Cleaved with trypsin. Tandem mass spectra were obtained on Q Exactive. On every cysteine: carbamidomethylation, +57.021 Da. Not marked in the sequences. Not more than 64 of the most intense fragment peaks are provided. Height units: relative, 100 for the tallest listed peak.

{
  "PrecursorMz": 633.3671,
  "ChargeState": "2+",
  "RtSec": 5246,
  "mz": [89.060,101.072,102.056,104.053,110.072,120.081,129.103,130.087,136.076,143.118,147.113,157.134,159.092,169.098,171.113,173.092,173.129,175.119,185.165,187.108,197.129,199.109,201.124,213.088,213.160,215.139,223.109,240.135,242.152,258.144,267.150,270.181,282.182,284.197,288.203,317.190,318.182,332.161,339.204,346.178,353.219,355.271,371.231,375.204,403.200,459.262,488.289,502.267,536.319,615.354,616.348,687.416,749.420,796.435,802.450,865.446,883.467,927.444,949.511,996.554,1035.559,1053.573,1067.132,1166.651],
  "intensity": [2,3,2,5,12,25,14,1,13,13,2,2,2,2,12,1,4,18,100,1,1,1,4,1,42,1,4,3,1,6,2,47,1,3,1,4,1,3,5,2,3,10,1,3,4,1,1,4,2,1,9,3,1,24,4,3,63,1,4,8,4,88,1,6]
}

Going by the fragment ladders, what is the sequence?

Neutral mass 1264.720 Da (precursor m/z 633.3671, 2+).

y series (read from the C-terminus; start 19.018, water plus a proton):
y1 175.119: +156.101 = R
y2 288.203: +113.084 = L/I
y4 536.319: +248.116 = a gap that could be F + T
y6 796.435: +260.116 = a gap that could be L/I + M(+15.99), or P + Y
y7 883.467: +87.032 = S
y8 996.554: +113.087 = L/I
y9 1053.573: +57.019 = G
y10 1166.651: +113.078 = L/I
Gap between the last y ion and the whole peptide (MH+): 99.08 = V

The b-ion series, read from the N-terminus, with a start of 1.007 (one proton):
b2 213.160: +212.153 = a gap that could be L/I + V
b3 270.181: +57.021 = G

Together the steps give VLGLS{260.116}{248.116}LR, with each open stretch written as its mass. L = Leu or Ile.

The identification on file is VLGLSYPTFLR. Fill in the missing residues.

YP accounts for the 260.116 gap (calc. 260.116).
TF accounts for the 248.116 gap (calc. 248.116).
Whole peptide: calculated 1264.718 Da, measured 1264.720.

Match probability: 99%
Assignments:
| m/z | ion |
|---|---|
| 175.119 | y1 |
| 288.203 | y2 |
| 536.319 | y4 |
| 317.190 | y5(2+) |
| 796.435 | y6 |
| 883.467 | y7 |
| 996.554 | y8 |
| 1053.573 | y9 |
| 1166.651 | y10 |
| 213.160 | b2 |
| 270.181 | b3 |
| 616.348 | y5-17 |
| 1035.559 | y9-18 |
| 615.354 | b6-18 |
| 185.165 | a2 |
| 143.118 | internal LG-28 |
| 171.113 | internal LG |
| 173.129 | internal LS-28 |
| 199.109 | internal PT |
| 201.124 | internal LS |
| 240.135 | internal GLS-18 |
| 258.144 | internal GLS |
| 284.197 | internal LGL |
| 346.178 | internal PTF |
| 371.231 | internal LGLS |
| 459.262 | internal PTFL |
| 120.081 | Imm-F |
| 136.076 | Imm-Y |